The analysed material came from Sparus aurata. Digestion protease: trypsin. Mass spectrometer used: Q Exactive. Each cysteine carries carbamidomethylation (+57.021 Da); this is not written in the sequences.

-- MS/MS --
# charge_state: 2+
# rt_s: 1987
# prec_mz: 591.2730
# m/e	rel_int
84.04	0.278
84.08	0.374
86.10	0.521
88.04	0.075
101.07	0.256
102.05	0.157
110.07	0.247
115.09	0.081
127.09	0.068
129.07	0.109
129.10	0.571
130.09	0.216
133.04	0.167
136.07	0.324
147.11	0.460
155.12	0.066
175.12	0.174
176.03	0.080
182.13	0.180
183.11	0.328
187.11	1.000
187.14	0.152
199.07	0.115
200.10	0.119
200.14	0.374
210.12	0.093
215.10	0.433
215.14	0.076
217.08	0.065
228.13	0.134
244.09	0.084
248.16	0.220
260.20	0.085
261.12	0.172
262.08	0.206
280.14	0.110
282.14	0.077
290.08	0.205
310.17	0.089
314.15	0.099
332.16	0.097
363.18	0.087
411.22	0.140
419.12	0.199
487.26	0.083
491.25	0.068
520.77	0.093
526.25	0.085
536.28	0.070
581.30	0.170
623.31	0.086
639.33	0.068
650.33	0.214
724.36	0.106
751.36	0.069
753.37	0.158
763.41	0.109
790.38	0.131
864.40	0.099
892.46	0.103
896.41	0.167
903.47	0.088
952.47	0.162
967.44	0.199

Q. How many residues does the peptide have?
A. Peptide length = 12 residues.

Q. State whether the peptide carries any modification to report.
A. Modifications to report: none.

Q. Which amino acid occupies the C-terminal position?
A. Residue: lysine (K).

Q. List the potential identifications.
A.
* DVAGDTSGNFAK	0.95

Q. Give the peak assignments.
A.
y1: 147.11
y5: 536.28
y6: 623.31
y7: 724.36
y9: 896.41
y10: 967.44
b2: 215.10
y1-H2O: 129.10
y1-NH3: 130.09
y2-H2O: 200.14
a1: 88.04
a2: 187.11
int AGD: 244.09
imm(K-NH3): 84.08
Another precursor seems to contribute: QVAQNLDTYK (2+), giving b2 228.13, y2 310.17, y3 411.22, y4 526.25, y5 639.33, y6 753.37, y8 952.47